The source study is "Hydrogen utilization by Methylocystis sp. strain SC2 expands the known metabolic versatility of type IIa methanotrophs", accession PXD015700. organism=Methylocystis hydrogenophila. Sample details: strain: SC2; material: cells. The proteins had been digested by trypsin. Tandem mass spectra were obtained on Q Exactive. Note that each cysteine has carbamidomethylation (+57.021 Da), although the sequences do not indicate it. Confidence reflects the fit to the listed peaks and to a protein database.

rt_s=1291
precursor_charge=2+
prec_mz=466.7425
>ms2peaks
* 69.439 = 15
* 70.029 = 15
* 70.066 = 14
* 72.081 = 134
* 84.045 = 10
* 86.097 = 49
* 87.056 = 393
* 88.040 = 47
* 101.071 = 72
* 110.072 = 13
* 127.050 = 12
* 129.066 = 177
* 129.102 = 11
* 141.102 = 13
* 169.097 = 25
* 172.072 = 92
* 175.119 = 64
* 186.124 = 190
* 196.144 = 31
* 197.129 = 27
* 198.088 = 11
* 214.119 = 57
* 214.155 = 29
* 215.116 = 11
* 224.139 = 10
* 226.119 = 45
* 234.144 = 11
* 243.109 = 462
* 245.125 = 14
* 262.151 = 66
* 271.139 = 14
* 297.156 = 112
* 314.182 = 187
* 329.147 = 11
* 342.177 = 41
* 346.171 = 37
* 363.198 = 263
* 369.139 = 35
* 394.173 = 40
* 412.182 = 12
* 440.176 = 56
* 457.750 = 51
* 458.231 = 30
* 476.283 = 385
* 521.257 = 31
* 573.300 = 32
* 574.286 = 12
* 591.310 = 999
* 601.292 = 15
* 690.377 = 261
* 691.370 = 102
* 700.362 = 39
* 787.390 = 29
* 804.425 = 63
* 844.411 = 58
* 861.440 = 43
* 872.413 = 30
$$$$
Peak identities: [(175.119, "y1+ +R"), (262.151, "y2+ +S"), (363.198, "y3+ +T"), (476.283, "y4+ +I"), (591.310, "y5+ +D"), (690.377, "y6+ +V"), (804.425, "y7+ +N"), (861.440, "y8+ +G"), (129.066, "b2+ +AG"), (243.109, "b3+ +N"), (342.177, "b4+ +V"), (245.125, "y2-NH3+"), (346.171, "y3-NH3+"), (573.300, "y5-H2O+"), (574.286, "y5-NH3+"), (787.390, "y7-NH3+"), (844.411, "y8-NH3+"), (440.176, "b5-NH3+"), (101.071, "a2+"), (215.116, "a3+"), (314.182, "a4+"), (458.231, "precursor-NH3++"), (172.072, "internal GN"), (186.124, "internal NV-CO"), (214.119, "internal NV"), (271.139, "internal GNV"), (329.147, "internal NVD"), (72.081, "imm. V"), (86.097, "imm. L/I"), (87.056, "imm. N"), (88.040, "imm. D")]
Putative IDs:
1) AGNVDITSR: 99%
Modified residues: none
Formula: C37H65N13O15
Share of listed intensity explained: 85%
Backbone bonds with an ion: 8 of 8
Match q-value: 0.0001
Order not fixed by the main ion series: none